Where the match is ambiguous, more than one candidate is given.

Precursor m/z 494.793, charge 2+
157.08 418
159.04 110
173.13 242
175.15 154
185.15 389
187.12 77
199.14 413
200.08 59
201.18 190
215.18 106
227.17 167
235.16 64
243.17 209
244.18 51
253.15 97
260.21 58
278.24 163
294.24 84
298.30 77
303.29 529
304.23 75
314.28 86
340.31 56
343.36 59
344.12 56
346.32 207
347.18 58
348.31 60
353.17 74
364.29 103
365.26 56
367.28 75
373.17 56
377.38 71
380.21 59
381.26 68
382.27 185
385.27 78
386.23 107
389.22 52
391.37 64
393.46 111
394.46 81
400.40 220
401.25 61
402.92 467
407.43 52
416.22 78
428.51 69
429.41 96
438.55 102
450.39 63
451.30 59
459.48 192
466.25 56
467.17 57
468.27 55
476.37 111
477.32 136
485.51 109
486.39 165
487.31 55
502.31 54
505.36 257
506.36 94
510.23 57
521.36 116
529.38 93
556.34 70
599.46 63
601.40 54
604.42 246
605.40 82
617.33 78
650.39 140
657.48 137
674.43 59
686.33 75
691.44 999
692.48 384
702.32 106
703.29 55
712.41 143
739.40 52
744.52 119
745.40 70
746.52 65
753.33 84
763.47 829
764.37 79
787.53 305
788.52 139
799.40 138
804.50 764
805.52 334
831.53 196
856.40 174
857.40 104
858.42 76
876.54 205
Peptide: ALLSVSDKR
How sure: high
Backbone bonds with an ion: 7 of 8
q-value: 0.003
Stretches of unproven order: S6-D7
Annotation: 175.15 y1, 303.29 y2, 505.36 y4, 253.15 y4^2, 604.42 y5, 691.44 y6, 346.32 y6^2, 804.50 y7, 402.92 y7^2, 459.48 y8^2, 185.15 b2, 298.30 b3, 385.27 b4, 674.43 y6-NH3, 787.53 y7-NH3, 367.28 b4-H2O, 157.08 a2 or y1-H2O, 506.36 y4 M+1, 605.40 y5 M+1, 692.48 y6 M+1, 788.52 y7-NH3 M+1, 805.52 y7 M+1

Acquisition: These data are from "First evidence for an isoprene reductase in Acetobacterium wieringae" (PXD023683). An anaerobic enrichment culture dominated by Acetobacterium wieringae (with a minor Comamonas sp.) was grown on H2/bicarbonate with or without isoprene to find proteins involved in isoprene reduction to methylbutene. Label-free comparative metaproteomics of replicate cultures from both conditions was combined with metagenome-assembled genomes. Experimental condition: organism: enrichment culture (Acetobacterium wieringae and Comamonas sp.); material: cells; medium: H2/bicarbonate minimal medium; treatment: isoprene; time: 10 days. Protease for the digest: trypsin. Which instrument and fragmentation? Orbitrap Fusion Lumos and HCD. Low-resolution MS/MS; allow 0.5 m/z on fragment masses.